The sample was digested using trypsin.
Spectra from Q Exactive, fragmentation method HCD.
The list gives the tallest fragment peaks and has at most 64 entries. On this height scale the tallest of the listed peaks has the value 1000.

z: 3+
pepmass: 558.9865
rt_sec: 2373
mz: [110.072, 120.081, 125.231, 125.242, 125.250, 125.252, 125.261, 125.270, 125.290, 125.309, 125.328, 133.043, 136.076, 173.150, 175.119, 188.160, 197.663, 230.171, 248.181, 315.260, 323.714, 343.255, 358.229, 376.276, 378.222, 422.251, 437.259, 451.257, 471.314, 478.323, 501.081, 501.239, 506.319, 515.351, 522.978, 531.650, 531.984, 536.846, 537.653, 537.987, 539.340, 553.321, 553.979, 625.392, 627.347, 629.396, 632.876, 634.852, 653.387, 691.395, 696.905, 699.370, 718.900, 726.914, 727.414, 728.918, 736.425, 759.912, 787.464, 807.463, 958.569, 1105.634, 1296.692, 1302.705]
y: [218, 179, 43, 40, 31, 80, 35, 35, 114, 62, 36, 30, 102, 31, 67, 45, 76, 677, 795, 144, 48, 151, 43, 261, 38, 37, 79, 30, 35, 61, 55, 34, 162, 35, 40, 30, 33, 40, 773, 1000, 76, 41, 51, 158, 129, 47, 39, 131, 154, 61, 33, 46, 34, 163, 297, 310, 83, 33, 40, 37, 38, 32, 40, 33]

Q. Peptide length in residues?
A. Its length is 10 residues.

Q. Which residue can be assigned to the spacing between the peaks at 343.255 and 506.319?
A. The peaks are 163.064 apart, matching tyrosine (Y) with residue mass 163.063.

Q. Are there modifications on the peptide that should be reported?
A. Yes, the peptide is modified: a TMT 6/10/11-plex tag on the N-terminus, oxidation on M4 and a TMT 6/10/11-plex tag on K10.

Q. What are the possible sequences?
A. [TMT6plex]-IYFM[Oxidation]AGTNRK[TMT6plex]
Conf.: 0.95

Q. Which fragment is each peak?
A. 376.28 [y(1)+], 323.71 [y(3)++], 343.26 [b(1)+], 506.32 [b(2)+], 653.39 [b(3)+], 515.35 [y(2)-NH3+], 629.40 [y(3)-NH3+], 787.46 [y(5)-NH3+], 958.57 [y(7)-CH4SO+], 1105.63 [y(8)-CH4SO+], 736.43 [b(4)-CH4SO+], 807.46 [b(5)-CH4SO+], 315.26 [a(1)+], 478.32 [a(2)+], 625.39 [a(3)+], 537.65 [precursor-CH4SO+++], 120.08 [imm F], 136.08 [imm Y], 230.17 [intact tag], 537.99 [precursor-CH4SO+++ isotope]

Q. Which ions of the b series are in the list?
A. b1, b2 and b3.

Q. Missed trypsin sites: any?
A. 1 altogether: after R9.

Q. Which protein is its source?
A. Endoplasmin-like (LOC115550943, A0A8C5C777), residues 571 to 580.